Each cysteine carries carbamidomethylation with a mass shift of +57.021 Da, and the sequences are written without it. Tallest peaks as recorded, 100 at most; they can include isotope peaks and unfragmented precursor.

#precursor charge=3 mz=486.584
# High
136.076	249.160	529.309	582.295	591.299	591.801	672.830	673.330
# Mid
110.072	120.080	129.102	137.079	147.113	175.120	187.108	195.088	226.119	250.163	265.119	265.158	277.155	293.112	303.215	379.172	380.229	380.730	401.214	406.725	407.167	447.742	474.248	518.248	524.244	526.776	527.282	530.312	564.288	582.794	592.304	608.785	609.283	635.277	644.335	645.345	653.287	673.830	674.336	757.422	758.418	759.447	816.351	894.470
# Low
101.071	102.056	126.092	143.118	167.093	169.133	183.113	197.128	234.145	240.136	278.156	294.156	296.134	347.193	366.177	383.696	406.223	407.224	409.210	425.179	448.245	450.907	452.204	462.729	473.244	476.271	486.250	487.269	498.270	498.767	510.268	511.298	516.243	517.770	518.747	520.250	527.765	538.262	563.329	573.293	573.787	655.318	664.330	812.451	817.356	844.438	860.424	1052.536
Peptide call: LYEGTHLDPERK - 0.99
Mods: none
Elemental formula: C64H100N18O21
Precursor neutral mass: 1456.730 Da
Residues the ladder does not order: P9-E10
Fragment assignments:
immonium E: 102.056
immonium H: 110.072
y1-H2O: 129.102
immonium Y: 136.076
immonium Y+i: 137.079
y1: 147.113
a2: 249.160
a2+i: 250.163
internal-YE-CO: 265.119
y4(2+): 265.158
b2: 277.155
b2+i: 278.156
internal-YE: 293.112
internal-GTH: 296.134
y2: 303.215
internal-HLD: 366.177
internal-EGTH: 425.179
y7(2+): 447.742
y7(2+)+i: 448.245
y8(2+): 498.270
y8(2+)+i: 498.767
y4-H2O: 511.298
y9-H2O(2+): 517.770
y9(2+): 526.776
y9(2+)+i: 527.282
y4: 529.309
y4+i: 530.312
y10-H2O(2+): 582.295
y10-H2O(2+)+i: 582.794
y10(2+): 591.299
y10(2+)+i: 591.801
y10(2+)+2i: 592.304
y5: 644.335
y11(2+): 672.830
y11(2+)+i: 673.330
y11(2+)+2i: 673.830
y11(2+)+3i: 674.336
y6: 757.422
y7: 894.470
y9: 1052.536

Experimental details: organism=Homo sapiens. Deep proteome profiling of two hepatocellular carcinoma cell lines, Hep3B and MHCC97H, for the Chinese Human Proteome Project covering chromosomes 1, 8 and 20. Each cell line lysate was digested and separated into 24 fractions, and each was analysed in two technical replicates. These are HCD spectra.